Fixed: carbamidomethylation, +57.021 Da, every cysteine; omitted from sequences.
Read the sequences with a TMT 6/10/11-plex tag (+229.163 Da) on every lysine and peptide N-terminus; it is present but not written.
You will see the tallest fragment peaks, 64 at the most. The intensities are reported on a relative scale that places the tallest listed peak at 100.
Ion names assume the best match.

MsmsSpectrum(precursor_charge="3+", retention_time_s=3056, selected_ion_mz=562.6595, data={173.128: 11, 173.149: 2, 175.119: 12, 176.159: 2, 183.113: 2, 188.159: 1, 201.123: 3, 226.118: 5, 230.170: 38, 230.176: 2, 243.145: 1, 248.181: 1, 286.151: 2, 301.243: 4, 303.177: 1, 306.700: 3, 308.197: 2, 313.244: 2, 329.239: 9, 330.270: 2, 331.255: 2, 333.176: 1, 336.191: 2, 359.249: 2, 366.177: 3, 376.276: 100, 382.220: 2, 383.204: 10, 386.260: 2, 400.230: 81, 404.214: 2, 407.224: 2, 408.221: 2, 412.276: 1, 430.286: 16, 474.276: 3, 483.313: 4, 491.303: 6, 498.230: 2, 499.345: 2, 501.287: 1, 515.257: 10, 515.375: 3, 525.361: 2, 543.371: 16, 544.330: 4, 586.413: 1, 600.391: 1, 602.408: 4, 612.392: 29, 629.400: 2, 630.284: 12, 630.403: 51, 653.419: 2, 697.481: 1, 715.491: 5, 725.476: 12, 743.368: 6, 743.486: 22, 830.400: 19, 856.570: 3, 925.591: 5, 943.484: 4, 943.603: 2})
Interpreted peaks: y1 175.119, y2 303.177, y3 400.230, y4 515.257, y5 630.284, y6 743.368, y7 830.400, y8 943.484, b1 329.239, b2 430.286, b3 543.371, b4 630.403, b5 743.486, b6 856.570, b7 943.603, y2-17 286.151, y3-18 382.220, y3-17 383.204, y4-17 498.230, b2-18 412.276, b3-18 525.361, b4-18 612.392, b5-18 725.476, b7-18 925.591, a1 301.243, a3 515.375, a4 602.408, a5 715.491, internal IS-28 173.128, internal IS-18 183.113, internal IS 201.123, internal PQ 226.118, whole tag 230.170
Suggested sequence: VTISLLSLDDPQR (0.99)
PTMs: only the fixed ones
Formula: C71[13C]4H129N18[15N]O24
Precursor mass error: +0.3 ppm
Share of listed intensity explained: 71%
Bond coverage: 12 of 12
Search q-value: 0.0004
Source protein: Inter alpha-trypsin inhibitor, heavy chain 4 (Itih4, F7EYF5)
Protein positions: 852-864
Species: Rattus norvegicus
Residues the ladder does not order: none

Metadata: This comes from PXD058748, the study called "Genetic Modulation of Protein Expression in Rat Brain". Species sampled: Rattus norvegicus. Conditions of this sample: material: whole brain. Peptides were generated by digestion with trypsin. The mass spectrometer used was Orbitrap Fusion, with HCD as the fragmentation method.